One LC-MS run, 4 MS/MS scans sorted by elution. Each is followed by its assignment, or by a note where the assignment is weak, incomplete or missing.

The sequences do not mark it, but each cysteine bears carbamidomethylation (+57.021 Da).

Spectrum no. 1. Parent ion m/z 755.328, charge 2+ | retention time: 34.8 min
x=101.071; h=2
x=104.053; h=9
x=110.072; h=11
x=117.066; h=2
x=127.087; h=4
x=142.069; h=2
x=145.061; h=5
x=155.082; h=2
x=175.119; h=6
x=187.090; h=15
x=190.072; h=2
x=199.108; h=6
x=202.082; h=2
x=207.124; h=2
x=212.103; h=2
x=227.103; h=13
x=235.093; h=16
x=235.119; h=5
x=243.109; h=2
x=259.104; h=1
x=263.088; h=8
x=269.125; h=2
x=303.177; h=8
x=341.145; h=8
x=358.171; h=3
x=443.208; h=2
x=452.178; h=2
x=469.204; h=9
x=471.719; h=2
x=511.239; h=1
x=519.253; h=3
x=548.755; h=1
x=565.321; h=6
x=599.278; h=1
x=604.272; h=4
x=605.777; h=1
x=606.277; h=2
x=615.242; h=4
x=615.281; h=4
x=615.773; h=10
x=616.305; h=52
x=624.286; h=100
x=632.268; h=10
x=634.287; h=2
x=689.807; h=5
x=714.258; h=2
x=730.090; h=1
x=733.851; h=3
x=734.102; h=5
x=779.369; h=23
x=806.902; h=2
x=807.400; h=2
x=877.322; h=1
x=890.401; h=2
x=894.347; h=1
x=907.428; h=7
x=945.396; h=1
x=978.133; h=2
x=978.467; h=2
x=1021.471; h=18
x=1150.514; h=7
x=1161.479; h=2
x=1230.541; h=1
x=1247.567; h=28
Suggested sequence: MMPENQYPSEQR, almost certain
Modifications: none | Formula: C62H96N18O22S2 | Calculated mass: 1508.6388 Da | Share of listed intensity explained: 78% | Backbone bonds with an ion: 10 of 11
Annotation: 101.071 is Imm-Q | 104.053 is Imm-M | 175.119 is y1+ | 199.108 is PE-CO internal | 227.103 is PE internal | 235.093 is a2+ | 243.109 is NQ internal | 263.088 is b2+ | 303.177 is y2+ | 341.145 is PEN internal | 469.204 is PENQ internal | 511.239 is y8++ | 519.253 is y4+ | 599.278 is y5-NH3+ | 615.281 is y10-H2O++ | 615.773 is y10-NH3++ | 616.305 is y5+ | 624.286 is y10++ | 632.268 is PENQY internal | 689.807 is y11++ | 714.258 is b6-NH3+ | 779.369 is y6+ | 877.322 is b7-NH3+ | 890.401 is y7-NH3+ | 894.347 is b7+ | 907.428 is y7+ | 1021.471 is y8+ | 1150.514 is y9+ | 1230.541 is y10-NH3+ | 1247.567 is y10+

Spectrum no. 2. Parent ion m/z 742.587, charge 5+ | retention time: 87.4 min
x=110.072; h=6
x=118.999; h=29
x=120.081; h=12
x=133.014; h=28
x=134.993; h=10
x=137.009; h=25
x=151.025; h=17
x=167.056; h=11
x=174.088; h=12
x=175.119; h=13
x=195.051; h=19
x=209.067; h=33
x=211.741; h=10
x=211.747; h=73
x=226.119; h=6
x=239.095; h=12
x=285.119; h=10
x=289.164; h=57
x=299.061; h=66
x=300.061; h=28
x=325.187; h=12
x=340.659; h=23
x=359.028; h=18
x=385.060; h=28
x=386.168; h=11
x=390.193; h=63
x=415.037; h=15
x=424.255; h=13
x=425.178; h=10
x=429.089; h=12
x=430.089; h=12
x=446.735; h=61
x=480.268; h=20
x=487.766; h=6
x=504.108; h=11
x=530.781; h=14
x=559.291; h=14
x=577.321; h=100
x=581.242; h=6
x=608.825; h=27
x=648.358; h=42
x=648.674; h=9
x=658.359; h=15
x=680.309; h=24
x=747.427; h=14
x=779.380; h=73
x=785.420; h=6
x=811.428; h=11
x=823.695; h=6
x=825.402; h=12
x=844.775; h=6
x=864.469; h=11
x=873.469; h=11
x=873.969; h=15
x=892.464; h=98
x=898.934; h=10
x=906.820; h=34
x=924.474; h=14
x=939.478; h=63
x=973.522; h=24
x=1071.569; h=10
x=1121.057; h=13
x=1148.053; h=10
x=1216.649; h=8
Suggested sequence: SGTLYRLTVQNNWKAFTFVLSRAYLMAFQ[+0.9840]PGK, about even
Annotation: 120.081 is Imm-F | 390.193 is y7++ | 446.735 is y8++ | 487.766 is b9-NH3++ | 608.825 is b11-NH3++ | 779.380 is y7+ | 892.464 is y8+ | 1216.649 is b11-NH3+

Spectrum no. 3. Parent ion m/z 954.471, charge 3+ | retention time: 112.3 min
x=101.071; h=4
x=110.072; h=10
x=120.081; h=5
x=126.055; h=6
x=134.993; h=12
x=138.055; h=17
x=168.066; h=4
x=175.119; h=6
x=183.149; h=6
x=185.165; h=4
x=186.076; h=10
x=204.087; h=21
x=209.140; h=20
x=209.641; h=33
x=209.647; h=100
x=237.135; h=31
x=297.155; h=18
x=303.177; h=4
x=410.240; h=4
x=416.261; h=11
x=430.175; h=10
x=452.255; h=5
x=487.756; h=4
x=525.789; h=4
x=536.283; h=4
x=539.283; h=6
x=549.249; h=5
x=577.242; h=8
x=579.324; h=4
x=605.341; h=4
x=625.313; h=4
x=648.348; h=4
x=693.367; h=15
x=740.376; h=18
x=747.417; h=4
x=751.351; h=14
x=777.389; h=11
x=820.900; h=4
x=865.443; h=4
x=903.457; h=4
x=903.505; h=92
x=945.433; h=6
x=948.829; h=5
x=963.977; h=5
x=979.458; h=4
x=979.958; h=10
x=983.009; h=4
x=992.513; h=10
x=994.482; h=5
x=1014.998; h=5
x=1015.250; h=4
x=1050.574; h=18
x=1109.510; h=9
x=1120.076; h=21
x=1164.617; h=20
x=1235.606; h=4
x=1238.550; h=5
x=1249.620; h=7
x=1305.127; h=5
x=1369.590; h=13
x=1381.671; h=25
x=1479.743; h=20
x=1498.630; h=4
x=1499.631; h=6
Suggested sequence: HVPLGGSVSSASSTNPSMNFPINYLQR selected as M+1, highly likely
Modifications: none | Formula: C124H194N36O40S | Calculated mass: 2859.3974 Da | Share of listed intensity explained: 49% | Backbone bonds with an ion: 13 of 26
Annotation: 101.071 is Imm-Q | 110.072 is Imm-H | 120.081 is Imm-F | 175.119 is y1+ | 209.140 is a2+ | 237.135 is b2+ | 303.177 is y2+ | 416.261 is y3+ | 430.175 is NPSM internal | 452.255 is y7++ | 487.756 is b11-H2O++ | 525.789 is y8++ | 577.242 is PSMNF internal | 579.324 is y4+ | 625.313 is b14-H2O++ | 648.348 is b7+ | 693.367 is y5+ | 740.376 is y12++ | 747.417 is b8+ | 903.505 is y7+ | 979.458 is b20++ | 979.958 is b20++ isotope | 992.513 is b11+ | 1050.574 is y8+ | 1164.617 is y9+ | 1249.620 is b14-H2O+ | 1381.671 is b15+ | 1479.743 is y12+

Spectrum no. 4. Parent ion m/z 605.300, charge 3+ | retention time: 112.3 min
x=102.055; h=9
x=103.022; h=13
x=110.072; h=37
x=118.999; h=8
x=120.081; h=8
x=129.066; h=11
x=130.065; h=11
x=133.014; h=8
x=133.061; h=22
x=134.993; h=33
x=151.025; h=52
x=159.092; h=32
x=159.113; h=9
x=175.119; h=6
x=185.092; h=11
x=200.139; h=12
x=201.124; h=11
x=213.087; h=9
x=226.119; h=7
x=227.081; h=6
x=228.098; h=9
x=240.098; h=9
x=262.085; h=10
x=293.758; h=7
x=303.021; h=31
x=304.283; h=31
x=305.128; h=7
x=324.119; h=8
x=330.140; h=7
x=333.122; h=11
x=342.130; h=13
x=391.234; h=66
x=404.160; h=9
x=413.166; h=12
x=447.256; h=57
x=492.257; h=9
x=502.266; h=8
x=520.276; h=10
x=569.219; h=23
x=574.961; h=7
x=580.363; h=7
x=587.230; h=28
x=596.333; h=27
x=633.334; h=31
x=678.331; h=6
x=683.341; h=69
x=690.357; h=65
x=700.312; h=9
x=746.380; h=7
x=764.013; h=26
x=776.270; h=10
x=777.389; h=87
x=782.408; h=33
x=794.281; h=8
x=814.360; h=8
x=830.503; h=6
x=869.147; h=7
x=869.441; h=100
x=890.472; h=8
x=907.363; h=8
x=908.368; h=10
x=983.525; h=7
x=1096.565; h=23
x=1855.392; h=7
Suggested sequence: ETEASSINLSVYEPFK, highly likely
Modifications: none | Formula: C81H124N18O29 | Calculated mass: 1812.8782 Da | Share of listed intensity explained: 32% | Backbone bonds with an ion: 6 of 15
Annotation: 102.055 is a1+ | 120.081 is Imm-F | 213.087 is b2-H2O+ | 342.130 is b3-H2O+ | 391.234 is y3+ | 413.166 is b4-H2O+ | 502.266 is y4-H2O+ | 520.276 is y4+ | 587.230 is b6-H2O+ | 683.341 is y5+ | 700.312 is b7-H2O+ | 782.408 is y6+ | 814.360 is b8-H2O+ | 869.441 is y7+ | 1096.565 is y9+

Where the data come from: Species: Homo sapiens. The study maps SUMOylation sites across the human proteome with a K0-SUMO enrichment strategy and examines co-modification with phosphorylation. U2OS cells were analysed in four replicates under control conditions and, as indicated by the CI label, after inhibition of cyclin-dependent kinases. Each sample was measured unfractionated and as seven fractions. U2OS cells expressing lysine-deficient SUMO (K0-SUMO); SUMO-conjugated proteins purified, digested with Lys-C, SUMO-modified peptides enriched, measured unfractionated and in fractions F0-F6 on a Q Exactive HF. Conditions of this sample: strain: U2OS; material: cells; extract: SUMO-modified peptides enriched; method: Q Exactive HF, unfractionated; fraction: unfractionated. Method used for fragmentation: HCD.